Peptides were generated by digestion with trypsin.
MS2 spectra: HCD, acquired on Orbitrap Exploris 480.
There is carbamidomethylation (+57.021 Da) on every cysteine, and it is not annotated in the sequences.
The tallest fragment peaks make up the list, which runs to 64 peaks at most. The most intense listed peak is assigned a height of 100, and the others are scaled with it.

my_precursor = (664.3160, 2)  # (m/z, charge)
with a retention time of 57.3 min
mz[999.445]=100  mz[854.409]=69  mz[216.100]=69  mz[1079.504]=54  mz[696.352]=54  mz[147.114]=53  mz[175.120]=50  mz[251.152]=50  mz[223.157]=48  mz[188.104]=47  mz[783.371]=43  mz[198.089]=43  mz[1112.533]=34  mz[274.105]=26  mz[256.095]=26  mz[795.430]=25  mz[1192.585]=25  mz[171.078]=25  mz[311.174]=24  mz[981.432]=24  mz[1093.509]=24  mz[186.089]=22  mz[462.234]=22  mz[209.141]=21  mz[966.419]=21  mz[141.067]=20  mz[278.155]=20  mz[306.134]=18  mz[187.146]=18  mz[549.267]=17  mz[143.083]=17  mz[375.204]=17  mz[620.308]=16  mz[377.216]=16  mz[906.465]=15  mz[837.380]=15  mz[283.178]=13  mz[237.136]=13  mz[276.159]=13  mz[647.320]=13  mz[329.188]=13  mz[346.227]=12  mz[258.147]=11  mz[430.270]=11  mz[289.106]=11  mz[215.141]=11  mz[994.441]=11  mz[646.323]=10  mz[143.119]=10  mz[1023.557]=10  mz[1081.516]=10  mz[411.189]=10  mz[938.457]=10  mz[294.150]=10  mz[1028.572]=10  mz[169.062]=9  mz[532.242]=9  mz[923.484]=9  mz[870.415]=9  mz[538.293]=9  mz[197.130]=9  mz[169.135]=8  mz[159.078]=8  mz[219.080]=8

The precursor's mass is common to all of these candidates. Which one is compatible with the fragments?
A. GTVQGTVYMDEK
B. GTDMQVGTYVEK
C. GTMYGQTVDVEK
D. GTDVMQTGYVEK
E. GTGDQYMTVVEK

Selected: B, GTDMQVGTYVEK. Number of matched b and y ions: 4 for A, 8 for B, 3 for C, 6 for D and 5 for E.

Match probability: 99%
Fragment ions:
141.07: b2-H2O
147.11: y1
159.08: b2
256.10: b3-H2O
258.15: y2-H2O
274.11: b3
276.16: y2
538.29: y4
696.35: y6
795.43: y7
906.47: y8-NH3
923.48: y8